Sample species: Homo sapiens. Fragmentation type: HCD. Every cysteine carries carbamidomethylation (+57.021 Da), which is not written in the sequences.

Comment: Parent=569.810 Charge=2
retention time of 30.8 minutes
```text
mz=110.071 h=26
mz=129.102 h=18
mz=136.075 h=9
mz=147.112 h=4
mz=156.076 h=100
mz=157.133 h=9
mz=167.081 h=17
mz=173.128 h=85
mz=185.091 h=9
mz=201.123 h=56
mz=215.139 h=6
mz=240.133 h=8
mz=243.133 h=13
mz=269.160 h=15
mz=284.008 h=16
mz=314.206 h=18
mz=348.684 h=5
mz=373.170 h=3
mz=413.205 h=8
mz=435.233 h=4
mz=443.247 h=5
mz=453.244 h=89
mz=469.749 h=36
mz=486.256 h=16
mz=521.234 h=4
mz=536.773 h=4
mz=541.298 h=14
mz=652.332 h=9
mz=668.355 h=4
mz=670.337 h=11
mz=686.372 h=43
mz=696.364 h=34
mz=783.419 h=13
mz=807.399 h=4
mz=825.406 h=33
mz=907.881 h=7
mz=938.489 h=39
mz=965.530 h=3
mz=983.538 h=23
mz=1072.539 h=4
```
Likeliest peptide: SILEKDPSIH (prob. 99%)
Formula: C50H83N13O17; Monoisotopic mass: 1137.6030 Da; Source protein: Tetratricopeptide repeat protein 1 (TTC1, Q99614); Organism: Homo sapiens; Order not shown by the fragments: S1-I2, K5-D6
Peak labels:
```text
mz=110.071 h=26 label=immonium H
mz=129.102 h=18 label=?
mz=136.075 h=9 label=?
mz=147.112 h=4 label=?
mz=156.076 h=100 label=y1
mz=157.133 h=9 label=?
mz=167.081 h=17 label=int(PS-H2O)
mz=173.128 h=85 label=a2
mz=185.091 h=9 label=int(PS)
mz=201.123 h=56 label=b2
mz=215.139 h=6 label=int(LE-CO)
mz=240.133 h=8 label=?
mz=243.133 h=13 label=int(LE)
mz=269.160 h=15 label=y2
mz=284.008 h=16 label=?
mz=314.206 h=18 label=b3
mz=348.684 h=5 label=y6++
mz=373.170 h=3 label=int(EKD)
mz=413.205 h=8 label=y7++
mz=435.233 h=4 label=y4-H2O
mz=443.247 h=5 label=b4
mz=453.244 h=89 label=y4
mz=469.749 h=36 label=y8++
mz=486.256 h=16 label=int(LEKD)
mz=521.234 h=4 label=?
mz=536.773 h=4 label=?
mz=541.298 h=14 label=?
mz=652.332 h=9 label=?
mz=668.355 h=4 label=b6-H2O
mz=670.337 h=11 label=?
mz=686.372 h=43 label=b6
mz=696.364 h=34 label=y6
mz=783.419 h=13 label=b7
mz=807.399 h=4 label=y7-H2O
mz=825.406 h=33 label=y7
mz=907.881 h=7 label=?
mz=938.489 h=39 label=y8
mz=965.530 h=3 label=b9-H2O
mz=983.538 h=23 label=b9
mz=1072.539 h=4 label=?
```